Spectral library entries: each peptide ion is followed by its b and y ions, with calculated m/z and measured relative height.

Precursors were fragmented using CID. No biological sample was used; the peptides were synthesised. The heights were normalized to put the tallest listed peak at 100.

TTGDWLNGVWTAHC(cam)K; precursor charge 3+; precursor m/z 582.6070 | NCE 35
mz 203.103 intensity 6 label b2+
mz 258.123 intensity 1 label y4++
mz 260.124 intensity 1 label b3+
mz 307.143 intensity 2 label y2+
mz 308.647 intensity 1 label y5++
mz 375.151 intensity 2 label b4+
mz 401.687 intensity 2 label y6++
mz 444.202 intensity 2 label y3+
mz 451.221 intensity 2 label y7++
mz 515.240 intensity 3 label y4+
mz 536.753 intensity 4 label y9++
mz 561.230 intensity 6 label b5+
mz 593.295 intensity 5 label y10++
mz 616.287 intensity 1 label y5+
mz 674.314 intensity 2 label b6+
mz 686.335 intensity 9 label y11++
mz 720.339 intensity 3 label b13++
mz 743.848 intensity 7 label y12++
mz 772.359 intensity 100 label y13++
mz 788.357 intensity 1 label b7+
mz 800.354 intensity 5 label b14++
mz 802.366 intensity 4 label y6+
mz 822.883 intensity 8 label y14++
mz 845.379 intensity 1 label b8+
mz 901.435 intensity 1 label y7+
mz 944.447 intensity 1 label b9+
mz 958.456 intensity 1 label y8+

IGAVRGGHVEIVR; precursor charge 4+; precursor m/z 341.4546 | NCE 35
mz 137.597 intensity 1 label y2++
mz 171.113 intensity 1 label b2+
mz 175.119 intensity 1 label y1+
mz 194.139 intensity 1 label y3++
mz 242.150 intensity 1 label b3+
mz 249.163 intensity 1 label b5++
mz 250.145 intensity 1 label b8+++
mz 251.485 intensity 1 label y6+++
mz 258.661 intensity 1 label y4++
mz 270.492 intensity 1 label y7+++
mz 274.187 intensity 1 label y2+
mz 277.674 intensity 1 label b6++
mz 283.168 intensity 1 label b9+++
mz 289.500 intensity 1 label y8+++
mz 306.185 intensity 1 label b7++
mz 341.218 intensity 1 label b4+
mz 341.533 intensity 1 label y9+++
mz 363.877 intensity 1 label b11+++
mz 374.714 intensity 4 label b8++
mz 376.724 intensity 1 label y6++
mz 387.271 intensity 3 label y3+
mz 396.900 intensity 1 label b12+++
mz 417.242 intensity 100 label y12+++
mz 424.248 intensity 1 label b9++
mz 433.746 intensity 1 label y8++
mz 497.319 intensity 1 label b5+
mz 511.796 intensity 1 label y9++
mz 516.314 intensity 2 label y4+
mz 545.312 intensity 1 label b11++
mz 554.341 intensity 1 label b6+
mz 561.331 intensity 1 label y10++
mz 594.846 intensity 1 label b12++
mz 596.849 intensity 1 label y11++
mz 611.362 intensity 1 label b7+
mz 615.382 intensity 1 label y5+
mz 625.360 intensity 1 label y12++
mz 748.421 intensity 1 label b8+
mz 752.441 intensity 1 label y6+

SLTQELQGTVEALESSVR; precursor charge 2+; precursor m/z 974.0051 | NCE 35
mz 274.187 intensity 1 label y2+
mz 302.171 intensity 1 label b3+
mz 361.219 intensity 5 label y3+
mz 430.230 intensity 2 label b4+
mz 448.251 intensity 23 label y4+
mz 495.267 intensity 1 label y9++
mz 559.272 intensity 13 label b5+
mz 574.301 intensity 1 label y11++
mz 577.294 intensity 44 label y5+
mz 638.331 intensity 1 label y12++
mz 672.356 intensity 16 label b6+
mz 690.378 intensity 31 label y6+
mz 694.873 intensity 1 label y13++
mz 759.394 intensity 1 label y14++
mz 761.415 intensity 34 label y7+
mz 800.415 intensity 19 label b7+
mz 823.423 intensity 7 label y15++
mz 857.436 intensity 8 label b8+
mz 873.947 intensity 19 label y16++
mz 890.458 intensity 69 label y8+
mz 930.489 intensity 3 label y17++
mz 958.484 intensity 12 label b9+
mz 989.526 intensity 29 label y9+
mz 1057.552 intensity 9 label b10+
mz 1090.574 intensity 19 label y10+
mz 1147.595 intensity 100 label y11+
mz 1186.595 intensity 12 label b11+
mz 1257.632 intensity 20 label b12+
mz 1275.654 intensity 46 label y12+
mz 1370.716 intensity 19 label b13+
mz 1388.738 intensity 23 label y13+
mz 1499.759 intensity 12 label b14+
mz 1517.781 intensity 8 label y14+
mz 1586.791 intensity 4 label b15+
mz 1645.839 intensity 1 label y15+
mz 1673.823 intensity 1 label b16+
mz 1746.887 intensity 1 label y16+
mz 1772.891 intensity 1 label b17+
mz 1859.971 intensity 1 label y17+

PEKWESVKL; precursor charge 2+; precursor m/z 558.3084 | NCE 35
mz 227.103 intensity 6 label b2+
mz 260.197 intensity 8 label y2+
mz 271.142 intensity 2 label b4++
mz 288.174 intensity 1 label y5++
mz 335.663 intensity 1 label b5++
mz 355.198 intensity 7 label b3+
mz 359.265 intensity 3 label y3+
mz 379.179 intensity 1 label b6++
mz 381.213 intensity 3 label y6++
mz 445.261 intensity 20 label y7++
mz 446.297 intensity 12 label y4+
mz 492.761 intensity 79 label b8++
mz 509.782 intensity 4 label y8++
mz 541.277 intensity 100 label b4+
mz 575.340 intensity 3 label y5+
mz 670.320 intensity 4 label b5+
mz 757.352 intensity 3 label b6+
mz 761.419 intensity 6 label y6+
mz 856.420 intensity 19 label b7+
mz 889.514 intensity 4 label y7+
mz 984.515 intensity 3 label b8+
mz 1018.557 intensity 1 label y8+